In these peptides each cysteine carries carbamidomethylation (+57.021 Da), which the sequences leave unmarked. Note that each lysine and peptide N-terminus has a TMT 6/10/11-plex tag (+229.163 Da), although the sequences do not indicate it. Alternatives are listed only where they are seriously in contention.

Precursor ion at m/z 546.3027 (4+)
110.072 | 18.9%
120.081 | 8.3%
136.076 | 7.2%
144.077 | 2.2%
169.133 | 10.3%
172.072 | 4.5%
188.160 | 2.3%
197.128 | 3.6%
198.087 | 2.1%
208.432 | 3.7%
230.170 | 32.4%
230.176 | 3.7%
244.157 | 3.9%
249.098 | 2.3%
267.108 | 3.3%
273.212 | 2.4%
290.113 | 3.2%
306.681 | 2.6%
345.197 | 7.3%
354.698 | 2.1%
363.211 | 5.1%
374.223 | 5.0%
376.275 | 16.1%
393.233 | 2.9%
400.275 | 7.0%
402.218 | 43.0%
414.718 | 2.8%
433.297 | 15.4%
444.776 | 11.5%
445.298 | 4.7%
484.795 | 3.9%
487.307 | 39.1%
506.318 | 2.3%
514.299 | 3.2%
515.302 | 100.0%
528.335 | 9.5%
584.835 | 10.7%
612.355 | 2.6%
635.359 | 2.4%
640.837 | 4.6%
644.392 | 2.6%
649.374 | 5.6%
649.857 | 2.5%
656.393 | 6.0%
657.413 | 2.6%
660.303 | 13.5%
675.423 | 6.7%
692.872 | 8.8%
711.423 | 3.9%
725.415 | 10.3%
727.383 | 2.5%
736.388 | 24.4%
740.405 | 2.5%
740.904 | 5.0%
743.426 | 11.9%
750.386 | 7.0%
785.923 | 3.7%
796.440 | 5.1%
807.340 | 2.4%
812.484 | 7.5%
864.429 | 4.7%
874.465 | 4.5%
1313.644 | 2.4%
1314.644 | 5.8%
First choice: DGIPVSSEAERHELGK 0.99
Chemical formula: C88[13C]8H158N24[15N]2O31; Precursor error: +1.0 ppm; Intensity explained: 66%; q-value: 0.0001; Neutral mass: 2181.182 Da; Residues whose order the peaks leave open: S7-E8, A9-E10, E13-L14
Identified fragments:
110.072 | 18.9% "immonium H"
120.081 | 8.3% "none"
136.076 | 7.2% "none"
144.077 | 2.2% "none"
169.133 | 10.3% "int. PV-CO"
172.072 | 4.5% "none"
188.160 | 2.3% "none"
197.128 | 3.6% "int. PV"
198.087 | 2.1% "none"
208.432 | 3.7% "none"
230.170 | 32.4% "cleaved tag"
230.176 | 3.7% "none"
244.157 | 3.9% "none"
249.098 | 2.3% "int. HE-H2O"
267.108 | 3.3% "int. HE"
273.212 | 2.4% "none"
290.113 | 3.2% "none"
306.681 | 2.6% "none"
345.197 | 7.3% "b1"
354.698 | 2.1% "none"
363.211 | 5.1% "none"
374.223 | 5.0% "a2"
376.275 | 16.1% "y1"
393.233 | 2.9% "none"
400.275 | 7.0% "none"
402.218 | 43.0% "b2"
414.718 | 2.8% "none"
433.297 | 15.4% "y2"
444.776 | 11.5% "none"
445.298 | 4.7% "none"
484.795 | 3.9% "y6²⁺"
487.307 | 39.1% "a3"
506.318 | 2.3% "none"
514.299 | 3.2% "none"
515.302 | 100.0% "b3"
528.335 | 9.5% "none"
584.835 | 10.7% "y8²⁺"
612.355 | 2.6% "b4"
635.359 | 2.4% "none"
640.837 | 4.6% "y9-NH3²⁺"
644.392 | 2.6% "none"
649.374 | 5.6% "none"
649.857 | 2.5% "none"
656.393 | 6.0% "none"
657.413 | 2.6% "y4-H2O"
660.303 | 13.5% "none"
675.423 | 6.7% "y4"
692.872 | 8.8% "y10²⁺"
711.423 | 3.9% "b5"
725.415 | 10.3% "none"
727.383 | 2.5% "y11-H2O²⁺"
736.388 | 24.4% "y11²⁺"
740.405 | 2.5% "none"
740.904 | 5.0% "none"
743.426 | 11.9% "none"
750.386 | 7.0% "none"
785.923 | 3.7% "y12²⁺"
796.440 | 5.1% "none"
807.340 | 2.4% "none"
812.484 | 7.5% "y5"
864.429 | 4.7% "none"
874.465 | 4.5% "none"
1313.644 | 2.4% "none"
1314.644 | 5.8% "none"

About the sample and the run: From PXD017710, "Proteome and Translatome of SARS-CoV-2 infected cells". Biological source: Homo sapiens. Experimental condition: run type: fraction series; material: cells; fraction: 3. For digestion, trypsin was used. Instrument: Q Exactive HF, HCD.